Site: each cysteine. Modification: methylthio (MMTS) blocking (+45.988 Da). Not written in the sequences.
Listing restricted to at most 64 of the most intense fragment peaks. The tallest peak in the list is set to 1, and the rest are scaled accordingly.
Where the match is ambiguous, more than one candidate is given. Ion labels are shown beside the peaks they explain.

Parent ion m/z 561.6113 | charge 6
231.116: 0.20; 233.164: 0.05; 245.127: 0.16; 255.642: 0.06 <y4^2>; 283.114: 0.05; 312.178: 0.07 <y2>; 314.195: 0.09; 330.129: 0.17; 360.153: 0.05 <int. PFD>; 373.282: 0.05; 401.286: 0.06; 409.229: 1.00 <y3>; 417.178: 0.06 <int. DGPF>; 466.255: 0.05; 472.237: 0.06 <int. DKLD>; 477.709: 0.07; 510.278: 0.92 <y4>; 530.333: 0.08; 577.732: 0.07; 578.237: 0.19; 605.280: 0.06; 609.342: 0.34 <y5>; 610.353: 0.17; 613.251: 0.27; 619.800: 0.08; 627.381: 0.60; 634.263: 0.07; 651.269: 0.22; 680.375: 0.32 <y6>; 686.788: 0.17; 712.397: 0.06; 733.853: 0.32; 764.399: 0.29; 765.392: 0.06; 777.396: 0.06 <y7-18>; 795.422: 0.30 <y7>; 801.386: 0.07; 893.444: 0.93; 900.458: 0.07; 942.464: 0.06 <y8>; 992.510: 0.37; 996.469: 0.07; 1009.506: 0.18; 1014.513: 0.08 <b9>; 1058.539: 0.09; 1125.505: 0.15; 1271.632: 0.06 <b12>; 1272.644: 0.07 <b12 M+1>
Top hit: NVDTIDKLDVTGLFGGSFHHDGPFDAVTPHR
Conf.: very likely
Molecular formula: C150H222N42O47
Theoretical neutral mass: 3363.6273 Da
Error: -0.9 ppm
Matched intensity: 39%
Cleavages seen: 9 of 30
Source protein: Protein PAL1 (PAL1, Q05518)
Location: 234-264
Order not fixed by the main ion series: N1-D9, V10-G12, L13-P23, H30-R31

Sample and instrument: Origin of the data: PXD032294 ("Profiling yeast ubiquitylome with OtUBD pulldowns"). Derived from Saccharomyces cerevisiae. Experimental condition: material: whole cell lysate, affinity pulldown eluate; medium: YPD; time: mid-exponential phase. Protein digestion was performed with trypsin. MS instrument: Q Exactive.